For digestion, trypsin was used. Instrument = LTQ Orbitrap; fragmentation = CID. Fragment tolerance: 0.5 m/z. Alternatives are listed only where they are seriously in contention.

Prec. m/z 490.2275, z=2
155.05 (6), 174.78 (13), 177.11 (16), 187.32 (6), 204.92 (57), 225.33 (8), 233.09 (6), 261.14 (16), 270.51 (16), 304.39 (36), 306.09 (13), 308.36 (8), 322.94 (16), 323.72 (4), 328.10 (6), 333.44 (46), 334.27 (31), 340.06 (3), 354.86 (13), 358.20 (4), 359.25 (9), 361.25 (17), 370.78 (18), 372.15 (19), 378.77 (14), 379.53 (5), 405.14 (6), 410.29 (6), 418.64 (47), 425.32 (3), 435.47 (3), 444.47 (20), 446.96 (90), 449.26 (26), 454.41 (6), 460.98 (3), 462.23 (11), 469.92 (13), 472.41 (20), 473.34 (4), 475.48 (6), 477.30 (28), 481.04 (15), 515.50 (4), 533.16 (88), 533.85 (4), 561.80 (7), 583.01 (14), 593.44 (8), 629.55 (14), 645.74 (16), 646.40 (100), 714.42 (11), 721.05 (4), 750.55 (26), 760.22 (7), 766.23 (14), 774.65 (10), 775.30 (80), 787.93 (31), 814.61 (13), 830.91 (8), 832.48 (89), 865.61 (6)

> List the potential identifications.
FGELDNER
Reliability: very high

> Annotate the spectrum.
177.11 (a2), 187.32 (b2-18), 204.92 (b2), 304.39 (y2), 306.09 (a3), 533.16 (y4), 646.40 (y5), 775.30 (y6), 832.48 (y7)

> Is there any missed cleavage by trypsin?
No site was missed.

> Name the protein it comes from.
Phosphoribosylformylglycinamidine synthase subunit PurL (purL, A0A2T5IIH5), residues 139 to 146.

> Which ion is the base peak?
The peak at m/z 646.40 comes from y5, that is, the last 5 residues (LDNER), charge 1+.

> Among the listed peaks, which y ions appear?
y2, y4, y5, y6 and y7.